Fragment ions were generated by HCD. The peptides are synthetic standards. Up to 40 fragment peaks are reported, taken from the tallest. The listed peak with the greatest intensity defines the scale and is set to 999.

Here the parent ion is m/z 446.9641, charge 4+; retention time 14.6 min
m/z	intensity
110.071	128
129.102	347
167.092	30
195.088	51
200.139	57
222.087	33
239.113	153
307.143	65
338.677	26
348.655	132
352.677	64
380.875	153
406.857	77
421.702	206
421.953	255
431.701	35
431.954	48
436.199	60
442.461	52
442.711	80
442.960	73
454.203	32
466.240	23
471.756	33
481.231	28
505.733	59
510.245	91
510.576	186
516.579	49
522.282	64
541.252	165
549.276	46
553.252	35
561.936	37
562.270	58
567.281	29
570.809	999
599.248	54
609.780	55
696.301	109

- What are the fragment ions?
  y2 +C(cam)K = 307.143; y4 +YE = 599.248; y5 +P = 696.301; y5++ = 348.655; y8++ +GEK = 505.733; y9++ +A = 541.252; y10++ +H = 609.780; y10+++ = 406.857; y14+++ = 561.936; y14++++ = 421.702; b2 +TH = 239.113; b4 +QS = 454.203; b6++ +IH = 352.677; b9++ +AGE = 481.231; y1-H2O = 129.102; b5-H2O = 549.276; prec-H2O++++ = 442.461; prec-NH3++++ = 442.711; HQSI internal = 466.240; imm H = 110.071; y14++++ iso1 = 421.953; prec-NH3++++ iso1 = 442.960; y14+++ iso1 = 562.270

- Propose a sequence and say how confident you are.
  THQSIHAGEKPYEC(cam)K, almost certain, 99%